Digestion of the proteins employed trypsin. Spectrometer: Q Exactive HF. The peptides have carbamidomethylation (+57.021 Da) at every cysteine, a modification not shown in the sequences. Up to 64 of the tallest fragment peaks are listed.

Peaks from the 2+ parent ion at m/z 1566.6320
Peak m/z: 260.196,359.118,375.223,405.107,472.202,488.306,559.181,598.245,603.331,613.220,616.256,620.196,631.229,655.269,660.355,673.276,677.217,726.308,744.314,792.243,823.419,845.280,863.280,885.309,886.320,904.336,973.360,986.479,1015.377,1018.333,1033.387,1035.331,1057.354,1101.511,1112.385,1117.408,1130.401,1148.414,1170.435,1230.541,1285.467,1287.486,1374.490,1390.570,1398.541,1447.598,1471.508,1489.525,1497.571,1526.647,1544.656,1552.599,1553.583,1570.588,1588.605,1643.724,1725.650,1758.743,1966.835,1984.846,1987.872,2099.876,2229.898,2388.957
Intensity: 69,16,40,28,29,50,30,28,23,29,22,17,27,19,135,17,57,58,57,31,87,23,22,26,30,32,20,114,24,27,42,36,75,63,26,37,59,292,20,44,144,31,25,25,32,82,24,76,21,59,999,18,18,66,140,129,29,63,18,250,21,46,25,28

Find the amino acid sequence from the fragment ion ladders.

Precursor: m/z 1566.6320; charge: 2+; neutral mass: 3131.249 Da.

y ladder from the C-terminus, baseline water + proton = 19.018:
y2 260.196: +241.178 = a gap (could be K + L/I, in either order)
y3 375.223: +115.027 = D
y4 488.306: +113.083 = L/I
y5 603.331: +115.025 = D
y6 660.355: +57.024 = G
y7 823.419: +163.064 = Y
y8 986.479: +163.060 = Y
y9 1101.511: +115.032 = D
y10 1230.541: +129.030 = E
y11 1390.570: +160.029 = C(+57.02)
y12 1447.598: +57.028 = G
y13 1544.656: +97.058 = P
y14 1643.724: +99.068 = V
y15 1758.743: +115.019 = D
y17 1984.846: +226.103 = a gap (could be E + P, in either order)
y18 2099.876: +115.030 = D
y20 2388.957: +289.081 = a gap (could be C(+57.02) + E, in either order)
The last y ion falls 743.30 short of MH+, which corresponds to an open gap

b ions read from the N-terminal end; the starting point is a proton (1.007):
b? 472.202: +471.195 = an open gap
b? 616.256: +144.054 = a gap (could be G + S, in either order)
b? 673.276: +57.020 = G
b? 744.314: +71.038 = A
b? 904.336: +160.022 = C(+57.02)
b? 1033.387: +129.051 = E
b? 1148.414: +115.027 = D
b? 1489.525: +341.111 = an open gap
b? 1588.605: +99.080 = V

These steps get as far as {471.195}{144.054}GACED{226.103}DVPGCEDYYGDLD{241.178}, leaving the gaps open. L = Leu or Ile.

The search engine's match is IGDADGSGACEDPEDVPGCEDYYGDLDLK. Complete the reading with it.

- IGDAD: calculated 471.197, observed 471.195
- GS: calculated 144.053, observed 144.054
- PE: calculated 226.095, observed 226.103
- LK: calculated 241.179, observed 241.178
Whole peptide: calculated 3131.250 Da, measured 3131.249.

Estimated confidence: 0.99
Fragment matches: 1544.656 y(13), 1148.414 b(12), 1984.846 y(17), 1588.605 b(16), 660.355 y(6), 1643.724 y(14), 986.479 y(8), 823.419 y(7), 1447.598 y(12), 1489.525 b(15), 260.196 y(2), 1570.588 b(16)-H2O, 1758.743 y(15), 1101.511 y(9), 1130.401 b(12)-H2O, 1526.647 y(13)-H2O, 726.308 b(9)-H2O, 744.314 b(9), 488.306 y(4), 2099.876 y(18), 1230.541 y(10), 1033.387 b(11), 375.223 y(3), 904.336 b(10), 559.181 int. PGCED, 472.202 b(5), 2388.957 y(20), 405.107 int. CED, 598.245 b(7)-H2O, 1390.570 y(11), 1015.377 b(11)-H2O, 603.331 y(5), 616.256 b(7), 655.269 b(8)-H2O, 1966.835 y(17)-H2O, 673.276 b(8), 359.118 int. GDAD